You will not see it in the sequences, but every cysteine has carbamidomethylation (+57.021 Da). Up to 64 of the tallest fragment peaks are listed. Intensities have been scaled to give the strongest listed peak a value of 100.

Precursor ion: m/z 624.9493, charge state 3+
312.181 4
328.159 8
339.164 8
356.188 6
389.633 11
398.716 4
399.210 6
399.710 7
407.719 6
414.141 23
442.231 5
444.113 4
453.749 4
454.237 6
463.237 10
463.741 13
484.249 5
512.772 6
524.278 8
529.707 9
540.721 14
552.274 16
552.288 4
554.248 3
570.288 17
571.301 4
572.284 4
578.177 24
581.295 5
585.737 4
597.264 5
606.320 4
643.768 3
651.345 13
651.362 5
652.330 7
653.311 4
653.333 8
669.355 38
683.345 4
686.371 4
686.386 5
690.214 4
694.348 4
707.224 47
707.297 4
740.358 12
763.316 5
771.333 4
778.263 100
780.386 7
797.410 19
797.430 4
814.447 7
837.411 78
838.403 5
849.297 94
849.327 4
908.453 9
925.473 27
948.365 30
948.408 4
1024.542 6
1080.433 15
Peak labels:
578.177	y3 +Y[+79.9663]CR
707.224	y4 +E
778.263	y5 +A
389.633	y5(2+)
849.297	y6 +A
948.365	y7 +V
442.231	b4
570.288	b5 +Q
669.355	b6 +V
797.410	b7 +Q
925.473	b8 +Q
1024.542	b9 +V
529.707	y8-18(2+)
643.768	y10-17(2+)
707.297	y11-18(2+)
771.333	y12-18(2+)
552.274	b5-18
651.345	b6-18
652.330	b6-17
780.386	b7-17
908.453	b8-17
328.159	int. AQQ
444.113	int. AEY[+79.9663]
484.249	int. QQVQ
Matches:
  ELAQQVQQVAAEY[+79.9663]CR [99%]
Modified residues: phosphorylation on Y13
Precursor error: +1.3 ppm
Bond coverage: 9 of 14
From protein: Probable ATP-dependent RNA helicase DDX5 (DDX5, P17844)
Organism: Homo sapiens
Observed mass: 1871.826 Da
Order taken from the database: E1-Q4, Y13-R15

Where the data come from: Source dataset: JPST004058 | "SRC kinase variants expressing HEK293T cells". The sample was taken from Homo sapiens. Recorded for this sample: strain: HEK293T; material: cell lysate; extract: TiO2 phosphopeptide enrichment. Proteolysis was carried out with trypsin.